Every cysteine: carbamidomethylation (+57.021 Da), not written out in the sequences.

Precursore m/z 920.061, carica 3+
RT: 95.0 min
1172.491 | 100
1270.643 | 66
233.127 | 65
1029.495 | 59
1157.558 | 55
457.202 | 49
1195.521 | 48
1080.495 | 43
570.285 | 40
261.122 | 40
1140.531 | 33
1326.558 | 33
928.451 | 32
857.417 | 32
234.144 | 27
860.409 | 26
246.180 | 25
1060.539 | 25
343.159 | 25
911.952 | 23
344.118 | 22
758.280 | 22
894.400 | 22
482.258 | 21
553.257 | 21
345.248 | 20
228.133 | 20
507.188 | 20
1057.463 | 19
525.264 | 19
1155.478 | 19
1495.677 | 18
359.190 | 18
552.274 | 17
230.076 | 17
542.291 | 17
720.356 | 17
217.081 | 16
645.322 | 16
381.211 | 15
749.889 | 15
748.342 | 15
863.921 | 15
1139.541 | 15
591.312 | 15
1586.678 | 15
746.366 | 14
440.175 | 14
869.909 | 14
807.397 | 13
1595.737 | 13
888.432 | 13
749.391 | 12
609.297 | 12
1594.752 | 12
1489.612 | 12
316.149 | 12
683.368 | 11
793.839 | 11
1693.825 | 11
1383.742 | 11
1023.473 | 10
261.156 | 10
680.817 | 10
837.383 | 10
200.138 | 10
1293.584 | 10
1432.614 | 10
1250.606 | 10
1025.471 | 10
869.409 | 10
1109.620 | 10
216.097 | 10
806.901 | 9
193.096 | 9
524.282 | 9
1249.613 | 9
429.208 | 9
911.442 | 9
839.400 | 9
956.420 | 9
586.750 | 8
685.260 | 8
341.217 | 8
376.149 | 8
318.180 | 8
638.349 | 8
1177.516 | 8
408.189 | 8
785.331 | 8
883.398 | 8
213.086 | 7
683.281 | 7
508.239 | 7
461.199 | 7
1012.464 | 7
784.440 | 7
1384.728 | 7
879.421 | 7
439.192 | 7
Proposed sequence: SEVVHGGGNGYDPYMDGYNTYTFSK
Certainty: 0.99
Theoretical neutral mass: 2757.1653 Da | Intensity explained: 32% | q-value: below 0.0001 | Source protein: Desmoplakin b (LOC115591463, A0A671W225) | Position in protein: 33-57 | Residues the ladder does not order: S1-E2, V4-H5, G7-N9, S24-K25
Matched peaks: y(2) at 234.144; y(3) at 381.211; y(4) at 482.258; y(5) at 645.322; y(6) at 746.366; y(7) at 860.409; y(8) at 1023.473; y(9) at 1080.495; y(10) at 1195.521; y(11) at 1326.558; y(12) at 1489.612; y(13) at 1586.678; y(13)²⁺ at 793.839; b(2) at 217.081; b(3) at 316.149; b(5) at 552.274; b(6) at 609.297; b(9) at 837.383; b(10) at 894.400; b(11) at 1057.463; b(12) at 1172.491; b(12)²⁺ at 586.750; b(14) at 1432.614; y(10)-H2O at 1177.516; y(13)-NH3²⁺ at 785.331; b(10)-NH3²⁺ at 439.192; a(5) at 524.282; YDP internal at 376.149; DPYM internal at 507.188

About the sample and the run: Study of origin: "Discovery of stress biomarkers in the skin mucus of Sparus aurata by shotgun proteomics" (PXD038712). Species of origin: Sparus aurata. The digesting enzyme was trypsin. Acquisition instrument: Q Exactive.